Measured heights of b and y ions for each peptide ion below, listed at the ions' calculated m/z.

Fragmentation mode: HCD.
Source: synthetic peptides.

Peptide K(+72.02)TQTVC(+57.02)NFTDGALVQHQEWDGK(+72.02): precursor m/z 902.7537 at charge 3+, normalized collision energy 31
110.071 [7%] y1 2+
219.134 [7%] y1
302.171 [100%] b2
430.230 [34%] b3
531.277 [19%] b4
550.244 [8%] y8 2+
576.771 [1%] b9 2+
599.778 [8%] y9 2+
630.346 [18%] b5
656.320 [16%] y10 2+
706.304 [24%] y5
720.349 [11%] y12 2+
754.856 [11%] b13 2+
777.863 [7%] y13 2+
828.387 [14%] y14 2+
834.363 [23%] y6
901.921 [33%] y15 2+
958.942 [14%] y16 2+
971.422 [39%] y7
1038.958 [4%] y17 2+
1099.480 [26%] y8
1139.016 [7%] y19 2+
1152.535 [4%] b9
1158.539 [11%] b19 2+
1198.549 [45%] y9
1311.633 [18%] y10
1382.670 [6%] y11
1439.691 [34%] y12
1554.718 [15%] y13
1655.766 [15%] y14
1916.877 [2%] y16

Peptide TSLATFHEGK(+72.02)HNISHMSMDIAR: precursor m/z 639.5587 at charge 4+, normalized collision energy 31
175.119 [52%] y1
189.087 [59%] b2
246.156 [18%] y2
302.171 [37%] b3
359.240 [41%] y3
444.217 [7%] b8 2+
471.224 [1%] y12 3+
472.727 [1%] b9 2+
474.256 [32%] b5
474.267 [32%] y4
480.723 [15%] y8 2+
524.239 [9%] y9 2+
572.785 [5%] b10 2+
580.781 [2%] y10 2+
605.308 [13%] y5
637.803 [12%] y11 2+
641.315 [6%] b11 2+
645.637 [68%] y16 3+
692.340 [50%] y6
694.656 [13%] b18 3+
694.660 [13%] y17 3+
698.336 [5%] b12 2+
706.332 [3%] y12 2+
728.342 [76%] y18 3+
752.021 [100%] y19 3+
758.383 [28%] b7
789.716 [65%] y20 3+
806.390 [4%] y13 2+
818.727 [18%] y21 3+
823.380 [34%] y7
834.901 [32%] y14 2+
887.426 [10%] b8
899.422 [44%] y15 2+
960.439 [11%] y8
967.952 [16%] y16 2+
1047.471 [18%] y9
1092.010 [2%] y18 2+
1144.563 [5%] b10
1160.555 [11%] y10
1797.837 [1%] y15

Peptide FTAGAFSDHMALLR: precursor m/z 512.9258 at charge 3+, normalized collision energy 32
175.119 [50%] y1
249.123 [47%] b2
288.203 [14%] y2
370.715 [21%] y6 2+
377.182 [2%] b4
401.287 [15%] y3
428.229 [4%] y7 2+
448.219 [2%] b5
471.745 [34%] y8 2+
472.324 [37%] y4
545.279 [69%] y9 2+
580.798 [39%] y10 2+
603.365 [41%] y5
609.308 [71%] y11 2+
644.827 [100%] y12 2+
695.351 [17%] y13 2+
740.424 [38%] y6
855.451 [37%] y7
934.405 [1%] b9
942.483 [61%] y8
1089.551 [24%] y9
1160.588 [7%] y10
1217.609 [10%] y11

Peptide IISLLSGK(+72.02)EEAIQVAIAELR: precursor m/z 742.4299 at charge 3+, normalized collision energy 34
175.119 [53%] y1
209.126 [8%] y3 2+
227.175 [100%] b2
288.203 [13%] y2
314.207 [26%] b3
386.240 [18%] y7 2+
427.292 [9%] b4
488.283 [16%] y4
601.367 [21%] y5
672.404 [49%] y6
771.472 [31%] y7
899.531 [29%] y8
1013.588 [8%] b9

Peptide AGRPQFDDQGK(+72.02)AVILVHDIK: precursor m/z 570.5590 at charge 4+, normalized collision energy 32
129.066 [28%] b2
147.113 [100%] y1
242.150 [36%] y6 3+
260.197 [64%] y2
285.167 [46%] b3
306.179 [4%] y5 2+
329.177 [56%] b6 2+
362.721 [8%] y6 2+
375.224 [3%] y3
419.263 [3%] y7 2+
422.259 [3%] y11 3+
444.204 [5%] b8 2+
468.797 [1%] y8 2+
503.287 [1%] y13 3+
504.316 [13%] y9 2+
510.278 [43%] b5
512.283 [20%] y4
611.351 [26%] y5
632.885 [17%] y11 2+
636.802 [5%] b11 2+
657.347 [30%] b6
672.321 [18%] b12 2+
696.914 [5%] y12 2+
724.435 [42%] y6
754.428 [9%] y13 2+
772.374 [32%] b7
811.941 [1%] y14 2+
837.519 [29%] y7
887.401 [17%] b8
936.588 [7%] y8
1007.625 [19%] y9
1015.459 [4%] b9
1072.481 [5%] b10